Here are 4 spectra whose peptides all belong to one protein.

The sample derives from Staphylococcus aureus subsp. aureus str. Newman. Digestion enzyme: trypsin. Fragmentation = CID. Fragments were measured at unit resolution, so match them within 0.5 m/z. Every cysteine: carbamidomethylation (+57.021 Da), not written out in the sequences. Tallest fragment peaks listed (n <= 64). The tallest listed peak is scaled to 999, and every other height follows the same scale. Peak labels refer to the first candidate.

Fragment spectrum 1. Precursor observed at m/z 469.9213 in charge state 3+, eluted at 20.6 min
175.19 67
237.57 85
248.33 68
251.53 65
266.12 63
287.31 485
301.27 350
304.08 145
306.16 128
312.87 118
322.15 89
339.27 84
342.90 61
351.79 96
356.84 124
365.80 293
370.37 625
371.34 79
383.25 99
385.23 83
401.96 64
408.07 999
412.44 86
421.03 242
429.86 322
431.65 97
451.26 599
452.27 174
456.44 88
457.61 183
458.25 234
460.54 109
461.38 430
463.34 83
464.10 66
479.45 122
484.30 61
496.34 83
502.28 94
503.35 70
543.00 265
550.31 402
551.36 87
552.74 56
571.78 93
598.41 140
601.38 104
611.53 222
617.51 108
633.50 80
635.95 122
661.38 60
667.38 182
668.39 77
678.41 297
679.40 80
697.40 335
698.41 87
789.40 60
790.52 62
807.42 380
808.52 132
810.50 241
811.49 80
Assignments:
y3+: 451.26
y4+: 550.31
y6+: 807.42
b5++: 301.27
b7++: 429.86
y5+: 678.41
b6++: 365.80
y3+ isotope: 452.27
y2+: 304.08
y6+ isotope: 808.52
b6-H2O++: 356.84
b8++: 479.45
y10++: 635.95
b10++: 617.51
b5+: 601.38
b4+: 502.28
y9++: 571.78
y4+ isotope: 551.36
b3-H2O+: 385.23
y5+ isotope: 679.40
y1+: 175.19
b2+: 266.12
b4-H2O+: 484.30
y6-H2O+: 789.40
y5-NH3+: 661.38
b9++: 552.74
Candidates:
* HKHVVEQVFER	0.99

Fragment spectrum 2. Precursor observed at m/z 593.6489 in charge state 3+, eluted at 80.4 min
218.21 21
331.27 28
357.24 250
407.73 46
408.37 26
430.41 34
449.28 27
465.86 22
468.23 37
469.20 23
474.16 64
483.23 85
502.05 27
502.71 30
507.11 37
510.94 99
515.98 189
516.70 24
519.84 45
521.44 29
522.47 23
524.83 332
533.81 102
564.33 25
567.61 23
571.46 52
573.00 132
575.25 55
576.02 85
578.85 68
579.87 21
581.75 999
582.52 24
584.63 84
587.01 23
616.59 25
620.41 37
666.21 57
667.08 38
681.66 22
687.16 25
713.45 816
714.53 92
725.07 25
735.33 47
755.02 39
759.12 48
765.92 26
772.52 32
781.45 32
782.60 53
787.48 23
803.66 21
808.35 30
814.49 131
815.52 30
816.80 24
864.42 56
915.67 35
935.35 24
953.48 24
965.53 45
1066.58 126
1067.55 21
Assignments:
y6+: 713.45
b9-H2O++: 524.83
y6++: 357.24
y7+: 814.49
b9+: 1066.58
b9++: 533.81
y6+ isotope: 714.53
b8++: 483.23
b7+: 864.42
y13++: 782.60
b6+: 735.33
y7++: 407.73
b8+: 965.53
b5+: 620.41
y8+: 915.67
y4+: 430.41
b13++: 781.45
y7+ isotope: 815.52
y3+: 331.27
b9+ isotope: 1067.55
y2+: 218.21
Candidates:
* TNKYIDETTPWVLAK	0.99

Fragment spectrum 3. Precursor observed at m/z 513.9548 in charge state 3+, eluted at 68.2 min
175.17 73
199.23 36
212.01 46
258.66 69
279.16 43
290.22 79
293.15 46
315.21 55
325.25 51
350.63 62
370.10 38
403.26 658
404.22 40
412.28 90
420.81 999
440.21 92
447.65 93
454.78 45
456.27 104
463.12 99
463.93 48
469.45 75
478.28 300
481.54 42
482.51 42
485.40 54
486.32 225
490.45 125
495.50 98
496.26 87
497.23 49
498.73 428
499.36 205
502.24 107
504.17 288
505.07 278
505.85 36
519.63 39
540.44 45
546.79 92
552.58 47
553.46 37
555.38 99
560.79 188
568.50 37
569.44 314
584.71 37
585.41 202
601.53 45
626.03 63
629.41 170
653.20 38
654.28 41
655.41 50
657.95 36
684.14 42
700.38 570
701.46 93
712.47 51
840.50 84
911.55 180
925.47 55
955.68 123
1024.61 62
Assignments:
y7++: 420.81
y3+: 403.26
b7+: 700.38
b11++: 569.44
y8++: 478.28
b5+: 486.32
y4-NH3+: 499.36
b6+: 585.41
b9+: 911.55
y5+: 629.41
y8+: 955.68
b9++: 456.27
b7+ isotope: 701.46
y7+: 840.50
y2+: 290.22
y1+: 175.17
y4++: 258.66
b10+: 1024.61
b7++: 350.63
y5++: 315.21
y3+ isotope: 404.22
b2-NH3+: 199.23
Candidates:
* SKGNVVDPNILIDR	0.99

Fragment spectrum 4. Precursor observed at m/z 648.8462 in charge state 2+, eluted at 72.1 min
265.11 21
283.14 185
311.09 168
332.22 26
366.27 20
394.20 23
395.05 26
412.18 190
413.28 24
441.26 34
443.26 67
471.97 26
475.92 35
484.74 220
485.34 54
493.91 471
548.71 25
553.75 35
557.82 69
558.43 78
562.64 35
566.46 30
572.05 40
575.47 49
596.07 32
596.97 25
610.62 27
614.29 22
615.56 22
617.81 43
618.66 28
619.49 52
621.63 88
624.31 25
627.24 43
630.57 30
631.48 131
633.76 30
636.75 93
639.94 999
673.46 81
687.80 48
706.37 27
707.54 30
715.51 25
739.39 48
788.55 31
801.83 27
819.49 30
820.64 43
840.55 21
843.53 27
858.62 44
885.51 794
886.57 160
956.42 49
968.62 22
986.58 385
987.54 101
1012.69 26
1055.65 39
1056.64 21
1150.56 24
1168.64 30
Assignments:
p-H2O++: 639.94
y8+: 885.51
y9++: 493.91
y9+: 986.58
y9-H2O++: 484.74
b3+: 412.18
a2+: 283.14
b2+: 311.09
y8+ isotope: 886.57
y9+ isotope: 987.54
y6+: 673.46
y5+: 558.43
y8++: 443.26
b6+: 739.39
y7+: 788.55
y3+: 332.22
b5+: 624.31
b10+: 1150.56
b3+ isotope: 413.28
b3-H2O+: 394.20
y9-H2O+: 968.62
Candidates:
* FYTPDDIIGKK	0.99

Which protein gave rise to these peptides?
Methionine--tRNA ligase (metG, P67578).

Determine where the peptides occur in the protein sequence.
HKHVVEQVFER (101-111), SKGNVVDPNILIDR (312-325), TNKYIDETTPWVLAK (431-445), FYTPDDIIGKK (601-611).

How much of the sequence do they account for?
8% of the protein: 51 of 657 residues.